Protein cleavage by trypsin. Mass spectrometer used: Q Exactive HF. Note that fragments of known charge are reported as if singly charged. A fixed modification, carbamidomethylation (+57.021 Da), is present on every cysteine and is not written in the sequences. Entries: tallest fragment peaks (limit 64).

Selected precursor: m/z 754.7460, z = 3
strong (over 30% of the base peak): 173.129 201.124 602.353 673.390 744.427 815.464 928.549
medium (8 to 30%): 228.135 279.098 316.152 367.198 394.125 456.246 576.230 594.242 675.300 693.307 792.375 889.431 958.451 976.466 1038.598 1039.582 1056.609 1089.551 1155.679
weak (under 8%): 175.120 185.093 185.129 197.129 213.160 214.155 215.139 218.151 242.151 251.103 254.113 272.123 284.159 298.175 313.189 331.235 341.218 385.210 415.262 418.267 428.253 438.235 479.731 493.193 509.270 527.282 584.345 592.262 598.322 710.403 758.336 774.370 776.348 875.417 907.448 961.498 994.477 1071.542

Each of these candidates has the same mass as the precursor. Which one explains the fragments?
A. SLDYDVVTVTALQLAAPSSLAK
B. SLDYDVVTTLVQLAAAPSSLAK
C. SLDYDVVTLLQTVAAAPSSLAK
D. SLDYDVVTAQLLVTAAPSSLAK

Result: B, SLDYDVVTTLVQLAAAPSSLAK. Matching the b and y ions to the spectrum gives 11 for A, 16 for B, 12 for C and 11 for D.

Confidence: firm, 99%
Identified fragments:
y6 602.353
y9 815.464
y8 744.427
a2 173.129
y7 673.390
y10 928.549
b2 201.124
b3 316.152
y11 1056.609
b6 693.307
b10-H2O 1089.551
b9-H2O 976.466
y11-NH3 1039.582
int(DYD) 394.125
b7 792.375
int(VQ) 228.135
b6-H2O 675.300
b5 594.242
b5-H2O 576.230
y12 1155.679
int(PSSLA) 456.246
y11-H2O 1038.598
int(DY) 279.098
int(DYDV) 493.193
int(DY-CO) 251.103
y4 418.267
b7-H2O 774.370
int(PSSL) 385.210
y3 331.235
int(PS) 185.093
int(PSS) 272.123
int(LV) 213.160
int(TL) 215.139
y6-H2O 584.345
int(PSS-H2O) 254.113
b8-H2O 875.417
int(QL-CO) 214.155
y2 218.151
int(QL) 242.151
int(LA) 185.129
int(LVQ) 341.218
b9 994.477
int(TL-H2O) 197.129
int(QLA) 313.189